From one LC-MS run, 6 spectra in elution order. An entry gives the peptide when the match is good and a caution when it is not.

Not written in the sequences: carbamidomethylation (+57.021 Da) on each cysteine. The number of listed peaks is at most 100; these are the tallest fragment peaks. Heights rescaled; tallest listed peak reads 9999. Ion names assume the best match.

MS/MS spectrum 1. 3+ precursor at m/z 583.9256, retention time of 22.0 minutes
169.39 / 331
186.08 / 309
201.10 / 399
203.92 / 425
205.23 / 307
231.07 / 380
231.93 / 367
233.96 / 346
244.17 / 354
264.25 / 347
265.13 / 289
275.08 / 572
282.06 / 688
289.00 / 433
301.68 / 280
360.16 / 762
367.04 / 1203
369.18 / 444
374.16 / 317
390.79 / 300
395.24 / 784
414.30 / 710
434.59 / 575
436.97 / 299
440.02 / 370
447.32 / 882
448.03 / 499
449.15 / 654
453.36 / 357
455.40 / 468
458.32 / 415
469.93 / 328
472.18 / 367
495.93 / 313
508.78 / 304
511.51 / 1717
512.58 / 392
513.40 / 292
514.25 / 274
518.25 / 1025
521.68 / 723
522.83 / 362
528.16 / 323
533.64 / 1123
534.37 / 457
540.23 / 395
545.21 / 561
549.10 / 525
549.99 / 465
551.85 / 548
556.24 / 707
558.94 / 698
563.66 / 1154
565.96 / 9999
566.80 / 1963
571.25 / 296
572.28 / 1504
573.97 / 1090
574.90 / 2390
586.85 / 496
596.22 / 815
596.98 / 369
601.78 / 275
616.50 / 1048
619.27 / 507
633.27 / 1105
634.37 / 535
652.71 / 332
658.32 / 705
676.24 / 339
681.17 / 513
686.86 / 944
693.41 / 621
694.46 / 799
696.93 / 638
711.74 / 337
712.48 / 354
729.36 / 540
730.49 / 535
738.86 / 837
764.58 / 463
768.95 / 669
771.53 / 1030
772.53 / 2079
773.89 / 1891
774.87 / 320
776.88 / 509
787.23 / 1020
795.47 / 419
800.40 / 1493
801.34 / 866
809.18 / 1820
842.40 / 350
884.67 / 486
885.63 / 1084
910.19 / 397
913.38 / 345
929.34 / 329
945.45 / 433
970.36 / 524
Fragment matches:
360.16,y3
447.32,y4
518.25,y5
633.27,y6
842.40,b8
913.38,b9
970.36,b10
686.86,b14-18^2+
634.37,y6 isotope
First choice: TGIHECGSAGFDASQGR (medium, 70%)

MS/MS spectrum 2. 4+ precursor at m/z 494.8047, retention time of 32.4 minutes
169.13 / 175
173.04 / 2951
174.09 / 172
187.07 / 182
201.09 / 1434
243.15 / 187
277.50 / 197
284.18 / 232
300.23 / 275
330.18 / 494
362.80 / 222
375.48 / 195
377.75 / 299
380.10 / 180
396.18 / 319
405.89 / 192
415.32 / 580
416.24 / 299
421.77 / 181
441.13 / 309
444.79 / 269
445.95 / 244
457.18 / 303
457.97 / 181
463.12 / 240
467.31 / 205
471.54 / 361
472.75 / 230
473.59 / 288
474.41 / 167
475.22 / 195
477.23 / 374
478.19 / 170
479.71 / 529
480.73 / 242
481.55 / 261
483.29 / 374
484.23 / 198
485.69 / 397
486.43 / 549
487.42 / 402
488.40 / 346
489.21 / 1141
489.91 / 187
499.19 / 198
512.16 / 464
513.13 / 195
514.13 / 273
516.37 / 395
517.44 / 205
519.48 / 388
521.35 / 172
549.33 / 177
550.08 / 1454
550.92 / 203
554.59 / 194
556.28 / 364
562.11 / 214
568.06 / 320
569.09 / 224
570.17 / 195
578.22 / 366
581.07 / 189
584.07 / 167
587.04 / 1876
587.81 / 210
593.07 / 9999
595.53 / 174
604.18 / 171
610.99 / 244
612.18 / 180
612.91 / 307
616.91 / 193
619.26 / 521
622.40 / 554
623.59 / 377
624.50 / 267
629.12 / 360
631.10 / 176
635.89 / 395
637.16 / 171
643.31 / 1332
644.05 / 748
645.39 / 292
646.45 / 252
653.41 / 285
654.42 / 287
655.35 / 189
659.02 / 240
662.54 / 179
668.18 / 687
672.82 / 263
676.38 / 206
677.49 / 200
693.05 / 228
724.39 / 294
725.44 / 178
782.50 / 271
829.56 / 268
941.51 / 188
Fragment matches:
782.50,y8
550.08,y16^3+
593.07,y17^3+
201.09,b2
330.18,b3
173.04,a2
587.04,y17-18^3+ or y17-17^3+
First choice: SIEIAKPIKTIGTHAVAVK (fairly high, 95%)
Calculated monoisotopic mass: 1975.1830 Da | Precursor error: +3.4 ppm | Protein: Large ribosomal subunit protein bL9 (rplI, A0A9X5R3K1)

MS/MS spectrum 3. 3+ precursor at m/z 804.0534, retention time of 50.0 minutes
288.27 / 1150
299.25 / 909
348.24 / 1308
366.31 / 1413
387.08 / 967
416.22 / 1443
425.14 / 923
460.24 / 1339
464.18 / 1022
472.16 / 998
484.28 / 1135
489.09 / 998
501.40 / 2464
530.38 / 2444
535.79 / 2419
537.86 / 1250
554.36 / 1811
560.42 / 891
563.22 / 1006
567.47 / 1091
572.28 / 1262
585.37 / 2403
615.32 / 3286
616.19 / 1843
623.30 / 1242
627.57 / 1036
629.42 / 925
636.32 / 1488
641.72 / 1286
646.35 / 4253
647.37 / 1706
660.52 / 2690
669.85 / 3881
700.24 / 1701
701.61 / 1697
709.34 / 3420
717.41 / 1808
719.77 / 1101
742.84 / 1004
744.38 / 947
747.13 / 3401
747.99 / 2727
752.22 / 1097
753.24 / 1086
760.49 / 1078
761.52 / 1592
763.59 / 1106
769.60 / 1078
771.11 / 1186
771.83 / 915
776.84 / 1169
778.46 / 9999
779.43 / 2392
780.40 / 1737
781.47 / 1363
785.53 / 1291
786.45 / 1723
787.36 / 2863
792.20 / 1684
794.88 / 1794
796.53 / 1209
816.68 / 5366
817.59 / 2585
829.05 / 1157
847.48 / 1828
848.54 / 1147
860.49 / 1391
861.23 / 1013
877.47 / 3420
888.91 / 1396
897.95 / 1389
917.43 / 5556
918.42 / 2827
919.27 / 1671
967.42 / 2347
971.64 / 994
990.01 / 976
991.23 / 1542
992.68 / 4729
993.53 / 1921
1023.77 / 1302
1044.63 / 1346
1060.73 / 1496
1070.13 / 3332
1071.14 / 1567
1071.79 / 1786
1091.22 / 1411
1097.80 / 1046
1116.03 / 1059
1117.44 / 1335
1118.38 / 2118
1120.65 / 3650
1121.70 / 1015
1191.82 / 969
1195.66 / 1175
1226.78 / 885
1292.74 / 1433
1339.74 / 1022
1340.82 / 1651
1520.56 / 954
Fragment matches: no ion series assigned
First choice: none found

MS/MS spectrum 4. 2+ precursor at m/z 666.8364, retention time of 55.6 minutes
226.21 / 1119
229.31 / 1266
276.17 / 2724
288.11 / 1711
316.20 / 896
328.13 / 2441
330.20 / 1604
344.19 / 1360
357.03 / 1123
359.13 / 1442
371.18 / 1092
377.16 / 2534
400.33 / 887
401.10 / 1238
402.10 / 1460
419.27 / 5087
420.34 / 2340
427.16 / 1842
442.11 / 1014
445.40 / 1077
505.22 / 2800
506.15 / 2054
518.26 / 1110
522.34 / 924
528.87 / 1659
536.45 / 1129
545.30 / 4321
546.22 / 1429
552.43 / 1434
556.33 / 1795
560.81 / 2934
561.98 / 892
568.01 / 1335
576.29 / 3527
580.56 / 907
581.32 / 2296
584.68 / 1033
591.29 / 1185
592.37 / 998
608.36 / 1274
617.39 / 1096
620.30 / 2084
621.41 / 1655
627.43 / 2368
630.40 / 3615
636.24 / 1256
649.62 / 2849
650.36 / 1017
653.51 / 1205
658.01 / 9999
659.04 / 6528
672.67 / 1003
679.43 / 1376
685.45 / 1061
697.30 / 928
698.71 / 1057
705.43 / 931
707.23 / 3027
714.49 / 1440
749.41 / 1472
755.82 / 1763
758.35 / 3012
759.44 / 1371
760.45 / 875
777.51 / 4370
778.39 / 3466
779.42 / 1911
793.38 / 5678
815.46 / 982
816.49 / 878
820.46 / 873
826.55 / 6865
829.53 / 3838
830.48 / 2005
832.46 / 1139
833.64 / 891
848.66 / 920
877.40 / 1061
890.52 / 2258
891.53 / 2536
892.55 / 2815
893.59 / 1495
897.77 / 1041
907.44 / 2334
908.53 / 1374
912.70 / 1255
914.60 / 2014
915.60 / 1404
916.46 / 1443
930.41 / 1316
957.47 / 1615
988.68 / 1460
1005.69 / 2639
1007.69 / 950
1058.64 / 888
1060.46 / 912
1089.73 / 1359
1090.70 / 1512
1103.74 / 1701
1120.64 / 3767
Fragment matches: no ion series assigned
First choice: none found

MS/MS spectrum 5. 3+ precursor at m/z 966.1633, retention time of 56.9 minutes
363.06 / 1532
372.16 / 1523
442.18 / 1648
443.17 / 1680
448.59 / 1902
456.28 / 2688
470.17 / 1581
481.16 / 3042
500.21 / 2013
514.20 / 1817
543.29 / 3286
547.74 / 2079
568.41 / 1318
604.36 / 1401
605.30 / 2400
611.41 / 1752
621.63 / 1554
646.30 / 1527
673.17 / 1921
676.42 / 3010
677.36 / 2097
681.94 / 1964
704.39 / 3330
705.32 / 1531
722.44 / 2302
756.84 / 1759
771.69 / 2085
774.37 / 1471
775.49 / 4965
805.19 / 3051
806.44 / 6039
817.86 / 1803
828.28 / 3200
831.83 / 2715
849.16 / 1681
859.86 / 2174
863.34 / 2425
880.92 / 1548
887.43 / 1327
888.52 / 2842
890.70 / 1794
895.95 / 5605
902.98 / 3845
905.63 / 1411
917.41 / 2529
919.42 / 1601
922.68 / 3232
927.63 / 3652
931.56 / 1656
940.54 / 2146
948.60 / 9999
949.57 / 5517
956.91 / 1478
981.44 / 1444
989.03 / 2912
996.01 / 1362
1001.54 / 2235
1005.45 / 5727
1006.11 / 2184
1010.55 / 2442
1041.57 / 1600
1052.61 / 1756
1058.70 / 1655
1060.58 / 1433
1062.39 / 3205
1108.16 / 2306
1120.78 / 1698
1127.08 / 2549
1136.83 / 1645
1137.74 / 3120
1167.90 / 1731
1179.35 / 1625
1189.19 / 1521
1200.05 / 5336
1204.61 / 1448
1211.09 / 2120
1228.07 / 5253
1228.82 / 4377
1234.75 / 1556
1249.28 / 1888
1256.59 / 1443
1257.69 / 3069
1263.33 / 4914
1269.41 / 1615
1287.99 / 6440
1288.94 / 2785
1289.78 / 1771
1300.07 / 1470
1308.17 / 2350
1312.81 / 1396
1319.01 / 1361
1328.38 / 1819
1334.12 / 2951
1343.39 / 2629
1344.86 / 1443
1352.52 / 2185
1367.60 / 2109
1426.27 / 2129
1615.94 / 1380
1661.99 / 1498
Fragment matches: no ion series assigned
First choice: unassigned

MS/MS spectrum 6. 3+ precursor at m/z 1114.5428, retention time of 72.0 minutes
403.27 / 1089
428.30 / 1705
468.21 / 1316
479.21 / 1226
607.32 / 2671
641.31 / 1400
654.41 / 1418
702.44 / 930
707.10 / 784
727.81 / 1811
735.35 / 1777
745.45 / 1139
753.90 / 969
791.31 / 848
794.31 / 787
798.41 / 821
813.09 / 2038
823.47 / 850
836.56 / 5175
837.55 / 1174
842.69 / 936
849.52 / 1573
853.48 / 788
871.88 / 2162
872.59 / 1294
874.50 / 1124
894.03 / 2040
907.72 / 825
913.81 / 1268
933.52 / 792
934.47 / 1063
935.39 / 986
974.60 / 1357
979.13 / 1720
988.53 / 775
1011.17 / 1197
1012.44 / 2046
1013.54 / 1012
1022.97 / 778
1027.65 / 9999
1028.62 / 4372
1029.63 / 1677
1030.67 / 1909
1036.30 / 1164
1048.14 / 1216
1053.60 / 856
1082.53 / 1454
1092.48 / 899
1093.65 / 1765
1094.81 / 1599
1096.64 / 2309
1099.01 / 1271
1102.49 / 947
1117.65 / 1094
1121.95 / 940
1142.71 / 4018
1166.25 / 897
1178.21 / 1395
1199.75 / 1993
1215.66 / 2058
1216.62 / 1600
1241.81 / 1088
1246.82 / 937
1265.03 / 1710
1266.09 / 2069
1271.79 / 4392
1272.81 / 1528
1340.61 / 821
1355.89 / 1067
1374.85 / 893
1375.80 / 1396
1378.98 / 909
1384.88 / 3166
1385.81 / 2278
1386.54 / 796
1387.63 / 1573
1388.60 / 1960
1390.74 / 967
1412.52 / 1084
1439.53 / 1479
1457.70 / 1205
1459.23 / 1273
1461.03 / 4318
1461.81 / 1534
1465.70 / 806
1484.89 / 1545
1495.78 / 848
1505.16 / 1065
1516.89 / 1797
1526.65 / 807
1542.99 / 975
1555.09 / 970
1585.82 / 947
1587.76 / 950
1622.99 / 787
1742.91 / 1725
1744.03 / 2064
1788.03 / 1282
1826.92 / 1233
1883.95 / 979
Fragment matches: no ion series assigned
First choice: none found

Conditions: This one is from Cutibacterium granulosum DSM 20700. Enzymatic digestion was performed using trypsin. Measured on Orbitrap Fusion Lumos (CID). Fragment m/z values are accurate only to about 0.5.